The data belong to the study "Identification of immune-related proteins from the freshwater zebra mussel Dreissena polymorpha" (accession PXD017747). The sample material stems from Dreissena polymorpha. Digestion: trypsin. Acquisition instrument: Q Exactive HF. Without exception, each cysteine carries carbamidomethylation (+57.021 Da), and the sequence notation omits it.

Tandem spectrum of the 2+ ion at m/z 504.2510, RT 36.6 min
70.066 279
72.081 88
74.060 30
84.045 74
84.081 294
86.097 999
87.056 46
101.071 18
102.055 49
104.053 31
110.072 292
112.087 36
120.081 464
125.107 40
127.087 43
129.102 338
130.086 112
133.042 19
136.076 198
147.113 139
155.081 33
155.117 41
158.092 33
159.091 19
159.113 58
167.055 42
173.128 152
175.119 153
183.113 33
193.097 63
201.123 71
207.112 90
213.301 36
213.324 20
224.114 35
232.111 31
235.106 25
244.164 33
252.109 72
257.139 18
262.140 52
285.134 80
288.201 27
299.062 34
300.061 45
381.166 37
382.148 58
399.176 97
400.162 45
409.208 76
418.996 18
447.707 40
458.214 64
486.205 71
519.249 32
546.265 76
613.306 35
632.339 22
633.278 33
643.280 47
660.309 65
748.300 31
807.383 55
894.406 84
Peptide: LSFNHFDK (99%)
Mods: none
Formula: C47H66N12O13
Calculated monoisotopic mass: 1006.4872 Da
Intensity explained: 66%
Protein: F-actin cross-linking protein (DPMN_090261, A0A9D4KXE1)
Location: 751-758
Observed mass: 1006.487 Da
Stretches of unproven order: none
Identified fragments: {"84.081": "imm(K-NH3)", "86.097": "imm(L/I)", "87.056": "imm(N)", "110.072": "imm(H)", "120.081": "imm(F)", "129.102": "y1-H2O", "130.086": "y1-NH3", "147.113": "y1", "173.128": "a2", "183.113": "b2-H2O", "201.123": "b2", "207.112": "int. SF-CO", "224.114": "int. NH-CO", "235.106": "int. SF", "252.109": "int. NH", "257.139": "int. HF-CO", "262.140": "y2", "285.134": "int. HF", "399.176": "int. FNH", "400.162": "int. HFD", "409.208": "y3", "447.707": "y7++", "546.265": "y4", "643.280": "y5-NH3", "660.309": "y5", "807.383": "y6", "894.406": "y7"}